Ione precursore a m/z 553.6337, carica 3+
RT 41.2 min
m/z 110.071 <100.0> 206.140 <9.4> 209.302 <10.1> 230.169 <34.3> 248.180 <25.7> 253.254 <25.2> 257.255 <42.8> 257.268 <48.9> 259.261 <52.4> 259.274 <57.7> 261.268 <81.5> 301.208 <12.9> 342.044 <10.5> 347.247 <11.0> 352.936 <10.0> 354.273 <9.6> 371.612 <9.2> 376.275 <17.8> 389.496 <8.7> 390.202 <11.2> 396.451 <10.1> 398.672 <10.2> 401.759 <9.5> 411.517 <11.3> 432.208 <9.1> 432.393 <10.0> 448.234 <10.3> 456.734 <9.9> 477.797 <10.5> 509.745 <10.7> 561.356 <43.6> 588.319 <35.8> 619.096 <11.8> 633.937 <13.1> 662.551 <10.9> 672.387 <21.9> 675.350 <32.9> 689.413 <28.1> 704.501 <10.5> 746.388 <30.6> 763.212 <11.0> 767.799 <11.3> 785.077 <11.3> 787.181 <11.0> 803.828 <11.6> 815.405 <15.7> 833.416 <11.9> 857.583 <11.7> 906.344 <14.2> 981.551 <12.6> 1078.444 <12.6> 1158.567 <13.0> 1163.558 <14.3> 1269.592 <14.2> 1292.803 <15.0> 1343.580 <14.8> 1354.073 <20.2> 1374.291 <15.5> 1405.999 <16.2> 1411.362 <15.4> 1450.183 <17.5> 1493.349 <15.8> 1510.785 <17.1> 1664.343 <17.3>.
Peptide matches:
  (+229.16)-ATADSASHQGQK(+229.16), 99%
Intensity explained: 30%; Cleavages seen: 8 of 11; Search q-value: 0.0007; Source protein: Thioredoxin domain-containing protein (MGAL_10B068796, A0A8B6HM16); Residues: 896-907; Measured neutral mass: 1657.879 Da
Peak identities: 376.275: y(1); 561.356: y(3); 689.413: y(4); 301.208: b(1); 588.319: b(4); 675.350: b(5); 746.388: b(6); 833.416: b(7); 672.387: y(4)-NH3; 815.405: b(7)-H2O; 110.071: imm(H); 230.169: tag ion

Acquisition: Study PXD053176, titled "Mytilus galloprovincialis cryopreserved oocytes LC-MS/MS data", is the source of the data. The sample material stems from Mytilus galloprovincialis. The sample: material: oocytes; multiplexed conditions: seawater control, DMSO 1.5 M, ethylene glycol 1.5 M, each cryoprotectant with flash freezing or monitored slow freezing; fraction: 5. The protease here was trypsin. Instrument of acquisition: LTQ Orbitrap Elite.